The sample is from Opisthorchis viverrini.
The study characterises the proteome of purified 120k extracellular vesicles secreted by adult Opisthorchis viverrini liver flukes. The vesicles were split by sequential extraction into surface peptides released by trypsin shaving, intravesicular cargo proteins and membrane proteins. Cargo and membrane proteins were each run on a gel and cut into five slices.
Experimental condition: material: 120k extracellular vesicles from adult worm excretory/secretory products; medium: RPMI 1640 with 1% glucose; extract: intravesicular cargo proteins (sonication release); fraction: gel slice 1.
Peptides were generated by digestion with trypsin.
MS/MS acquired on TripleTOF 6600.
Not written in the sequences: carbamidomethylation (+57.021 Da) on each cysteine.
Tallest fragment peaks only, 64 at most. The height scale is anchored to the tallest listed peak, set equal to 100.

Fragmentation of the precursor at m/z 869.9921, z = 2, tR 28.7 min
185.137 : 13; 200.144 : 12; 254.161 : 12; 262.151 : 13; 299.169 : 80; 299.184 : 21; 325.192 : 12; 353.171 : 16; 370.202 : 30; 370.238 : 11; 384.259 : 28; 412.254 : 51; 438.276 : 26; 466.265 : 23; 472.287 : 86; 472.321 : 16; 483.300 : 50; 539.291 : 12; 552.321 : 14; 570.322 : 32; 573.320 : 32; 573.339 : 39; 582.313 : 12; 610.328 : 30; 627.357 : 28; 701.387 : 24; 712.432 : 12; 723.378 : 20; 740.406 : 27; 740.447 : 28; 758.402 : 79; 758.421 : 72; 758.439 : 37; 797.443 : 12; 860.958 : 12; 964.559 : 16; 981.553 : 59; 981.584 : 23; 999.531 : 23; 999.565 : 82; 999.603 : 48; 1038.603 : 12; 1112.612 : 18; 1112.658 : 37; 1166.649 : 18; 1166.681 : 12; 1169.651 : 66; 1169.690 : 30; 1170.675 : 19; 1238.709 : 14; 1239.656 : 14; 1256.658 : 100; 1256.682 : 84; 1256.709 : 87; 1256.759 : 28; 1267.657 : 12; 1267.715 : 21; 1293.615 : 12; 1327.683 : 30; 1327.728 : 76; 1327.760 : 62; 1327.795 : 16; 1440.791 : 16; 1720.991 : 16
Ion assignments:
262.151,y2+ +SR
472.287,y4+ +PI
573.339,y5+ +T
701.387,y6+ +Q
758.421,y7+ +G
999.565,y9+ +QI
1112.658,y10+ +L
1169.651,y11+ +G
1256.709,y12+ +S
1327.728,y13+ +A
1440.791,y14+ +L
185.137,b2+ +IA
299.169,b3+ +N
412.254,b4+ +L
483.300,b5+ +A
570.322,b6+ +S
627.357,b7+ +G
740.447,b8+ +L
981.584,b10+ +QI
1038.603,b11+ +G
1166.649,b12+ +Q
1267.715,b13+ +T
740.406,y7-H2O+
981.553,y9-H2O+
1238.709,y12-H2O+
1239.656,y12-NH3+
712.432,y14-NH3++
466.265,b5-NH3+
552.321,b6-H2O+
610.328,b7-NH3+
723.378,b8-NH3+
964.559,b10-NH3+
384.259,a4+
860.958,parent-H2O++
Rank 1: IANLASGLQIGQTPISR (confidence 99%)
PTMs: none
Formula: C75H131N23O24
Monoisotopic mass: 1737.9737 Da
Precursor mass error: -2.3 ppm
Measured neutral mass: 1737.970 Da